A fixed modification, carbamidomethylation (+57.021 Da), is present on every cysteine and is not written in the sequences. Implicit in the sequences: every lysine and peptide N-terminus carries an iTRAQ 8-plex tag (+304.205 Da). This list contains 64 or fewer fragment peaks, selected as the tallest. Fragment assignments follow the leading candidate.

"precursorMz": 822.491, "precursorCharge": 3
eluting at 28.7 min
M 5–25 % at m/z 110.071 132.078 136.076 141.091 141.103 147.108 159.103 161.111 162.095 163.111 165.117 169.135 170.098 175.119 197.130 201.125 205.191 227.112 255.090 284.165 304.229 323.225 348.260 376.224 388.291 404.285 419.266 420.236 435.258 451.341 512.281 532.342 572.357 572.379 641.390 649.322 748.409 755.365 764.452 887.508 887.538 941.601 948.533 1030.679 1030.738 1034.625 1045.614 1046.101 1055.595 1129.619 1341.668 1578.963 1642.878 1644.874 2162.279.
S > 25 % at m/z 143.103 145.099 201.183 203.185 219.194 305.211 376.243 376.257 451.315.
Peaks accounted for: 451.315 y1 +K; 1030.679 y3 +FK; 1578.963 y8; 1045.614 y13(2+); 376.243 b1 +A; 572.379 b3 +PV; 887.508 b6 +SLD; 641.390 b4-H2O; 348.260 a1; 305.211 intact tag
Proposed peptides:
1) APVSLDFNTSVFKK | 90%
PTMs: only the fixed ones
Formula: C93[13C]21H185N26[15N]3O30
Calculated monoisotopic mass: 2464.4458 Da
Bond coverage: 5 of 13
Species: Arachis hypogaea
Order taken from the database: P2-V3, S4-D6, F7-V11, F12-K13

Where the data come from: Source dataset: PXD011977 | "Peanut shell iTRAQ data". Biological source: Arachis hypogaea. Proteolytic enzyme: trypsin. Source instrument: TripleTOF 5600.